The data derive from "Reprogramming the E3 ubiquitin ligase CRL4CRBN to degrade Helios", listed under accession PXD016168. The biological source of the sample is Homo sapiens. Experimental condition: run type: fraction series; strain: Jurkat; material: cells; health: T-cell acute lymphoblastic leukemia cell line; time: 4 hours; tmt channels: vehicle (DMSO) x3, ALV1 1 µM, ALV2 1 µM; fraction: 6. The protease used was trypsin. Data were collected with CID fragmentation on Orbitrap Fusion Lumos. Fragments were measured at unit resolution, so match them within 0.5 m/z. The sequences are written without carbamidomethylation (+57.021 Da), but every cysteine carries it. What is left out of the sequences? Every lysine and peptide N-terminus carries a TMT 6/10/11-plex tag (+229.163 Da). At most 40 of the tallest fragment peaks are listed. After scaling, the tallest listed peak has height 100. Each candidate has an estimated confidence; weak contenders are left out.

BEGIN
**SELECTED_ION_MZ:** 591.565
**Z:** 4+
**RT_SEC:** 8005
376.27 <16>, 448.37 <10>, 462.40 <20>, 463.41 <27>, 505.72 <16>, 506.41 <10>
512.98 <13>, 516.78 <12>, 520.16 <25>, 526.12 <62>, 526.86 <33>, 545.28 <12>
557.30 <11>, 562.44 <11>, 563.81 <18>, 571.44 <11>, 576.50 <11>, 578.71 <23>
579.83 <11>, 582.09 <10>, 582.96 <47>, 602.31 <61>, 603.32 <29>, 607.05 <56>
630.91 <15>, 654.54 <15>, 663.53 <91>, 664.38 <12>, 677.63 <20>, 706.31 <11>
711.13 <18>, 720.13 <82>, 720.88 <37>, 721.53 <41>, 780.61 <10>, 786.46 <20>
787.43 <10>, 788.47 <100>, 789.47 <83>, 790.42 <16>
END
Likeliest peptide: QQATQHSMALLHWGALWR, firm, 99%
Formula: C104[13C]4H164N31[15N]O26S | Theoretical neutral mass: 2362.2320 Da | Cleavages seen: 11 of 17 | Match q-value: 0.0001 | Species: Homo sapiens
Identified fragments: [(788.47, "y6"), (663.53, "b10²⁺"), (720.13, "b11²⁺"), (526.12, "b12³⁺"), (602.31, "y5"), (607.05, "b9²⁺"), (720.88, "y12²⁺"), (526.86, "y13³⁺"), (603.32, "y5 iso1"), (786.46, "b5"), (677.63, "y11²⁺"), (462.40, "b6²⁺"), (545.28, "y4"), (576.50, "y9²⁺"), (571.44, "b8²⁺"), (557.30, "b3"), (787.43, "b5 iso1")]